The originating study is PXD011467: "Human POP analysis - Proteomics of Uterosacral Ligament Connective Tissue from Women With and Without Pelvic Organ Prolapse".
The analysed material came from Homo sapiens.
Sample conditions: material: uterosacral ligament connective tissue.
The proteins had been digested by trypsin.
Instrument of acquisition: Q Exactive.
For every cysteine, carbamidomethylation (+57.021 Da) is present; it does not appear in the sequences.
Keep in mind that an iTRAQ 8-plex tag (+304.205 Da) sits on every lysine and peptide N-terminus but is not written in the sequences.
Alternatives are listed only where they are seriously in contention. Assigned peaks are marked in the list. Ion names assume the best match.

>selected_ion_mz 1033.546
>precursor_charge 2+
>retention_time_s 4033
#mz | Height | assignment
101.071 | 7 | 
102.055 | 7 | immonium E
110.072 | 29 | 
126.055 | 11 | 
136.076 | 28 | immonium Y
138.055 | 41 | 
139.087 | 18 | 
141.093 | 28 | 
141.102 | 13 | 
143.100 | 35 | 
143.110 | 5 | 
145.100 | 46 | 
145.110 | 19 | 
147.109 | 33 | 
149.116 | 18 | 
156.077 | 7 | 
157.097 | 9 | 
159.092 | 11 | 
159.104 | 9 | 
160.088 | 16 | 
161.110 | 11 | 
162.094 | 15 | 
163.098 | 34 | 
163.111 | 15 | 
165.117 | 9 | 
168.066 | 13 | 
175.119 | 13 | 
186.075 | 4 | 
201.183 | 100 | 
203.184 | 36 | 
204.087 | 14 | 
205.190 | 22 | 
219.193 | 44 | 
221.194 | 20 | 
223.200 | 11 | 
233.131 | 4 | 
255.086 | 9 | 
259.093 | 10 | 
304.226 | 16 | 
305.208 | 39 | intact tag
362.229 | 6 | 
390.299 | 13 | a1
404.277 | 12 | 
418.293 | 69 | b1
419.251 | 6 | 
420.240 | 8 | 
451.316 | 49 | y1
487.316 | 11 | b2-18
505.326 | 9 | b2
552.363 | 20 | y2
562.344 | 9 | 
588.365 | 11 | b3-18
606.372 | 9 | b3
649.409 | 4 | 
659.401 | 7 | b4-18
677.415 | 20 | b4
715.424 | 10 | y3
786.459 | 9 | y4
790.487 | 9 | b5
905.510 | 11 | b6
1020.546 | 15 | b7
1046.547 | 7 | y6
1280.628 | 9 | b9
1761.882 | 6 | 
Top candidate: ISTAIDDMEAYTK - almost certain, 99%
Modifications: only the fixed ones
Calculated monoisotopic mass: 2065.0863 Da
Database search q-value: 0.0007
Protein's organism: Homo sapiens
Observed mass: 2065.077 Da
Residues the ladder does not order: M8-E9